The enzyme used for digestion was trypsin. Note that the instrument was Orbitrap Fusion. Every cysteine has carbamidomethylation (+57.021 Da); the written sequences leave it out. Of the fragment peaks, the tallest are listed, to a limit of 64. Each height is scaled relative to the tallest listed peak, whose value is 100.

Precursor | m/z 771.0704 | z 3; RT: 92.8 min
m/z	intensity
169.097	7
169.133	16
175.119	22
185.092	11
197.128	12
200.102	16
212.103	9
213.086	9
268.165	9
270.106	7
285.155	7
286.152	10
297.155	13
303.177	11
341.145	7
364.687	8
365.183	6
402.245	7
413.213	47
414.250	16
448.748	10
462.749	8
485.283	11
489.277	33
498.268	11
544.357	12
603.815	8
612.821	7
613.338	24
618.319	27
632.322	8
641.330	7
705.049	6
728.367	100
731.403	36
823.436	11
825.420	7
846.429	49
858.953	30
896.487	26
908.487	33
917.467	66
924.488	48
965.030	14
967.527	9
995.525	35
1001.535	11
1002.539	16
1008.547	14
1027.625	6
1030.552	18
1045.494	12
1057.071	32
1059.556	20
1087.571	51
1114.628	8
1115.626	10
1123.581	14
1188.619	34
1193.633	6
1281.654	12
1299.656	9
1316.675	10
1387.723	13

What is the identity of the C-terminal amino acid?
R, that is, arginine.

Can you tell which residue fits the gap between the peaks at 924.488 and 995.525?
A gap of 71.037 fits alanine (A), residue mass 71.037.

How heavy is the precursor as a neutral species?
2310.189 Da = 3 × (m/z − 1.00728).

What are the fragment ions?
b7 728.367
y8 917.467
y10 1087.571
y7 846.429
b9 924.488
b8^2 413.213
y6 731.403
b10 995.525
y11 1188.619
y4 489.277
y5 618.319
a9 896.487
b6 613.338
y1 175.119
y9 1030.552
internal PV-28 169.133
internal AQ 200.102
b11 1123.581
y13 1387.723
b13 1281.654
internal PV 197.128
internal DP-28 185.092
b10^2 498.268
y2 303.177
b5 485.283
y12 1316.675
y2-17 286.152
y12-17 1299.656
internal DP 213.086
a10 967.527
internal PVA 268.165
b13-18^2 632.322
b7^2 364.687
b12-18^2 603.815
b9^2 462.749
y3 402.245
b8 825.420
internal QDP 341.145
b12^2 612.821
b13^2 641.330

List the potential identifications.
RSAVAQDPVAQTGLADLESVQR (confidence 99%)

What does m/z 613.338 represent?
mz=613.338; ion=b6; description=the first 6 residues (RSAVAQ), charge 1+

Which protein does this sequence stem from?
Type I secretion system ATPase (SPO3728, Q5LM36, Ruegeria pomeroyi), residues 108 to 129.

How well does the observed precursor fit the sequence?
Calc. m/z 771.0715, error -1.5 ppm.

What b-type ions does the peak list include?
b5, b6, b7, b8, b9, b10, b11, b12 and b13.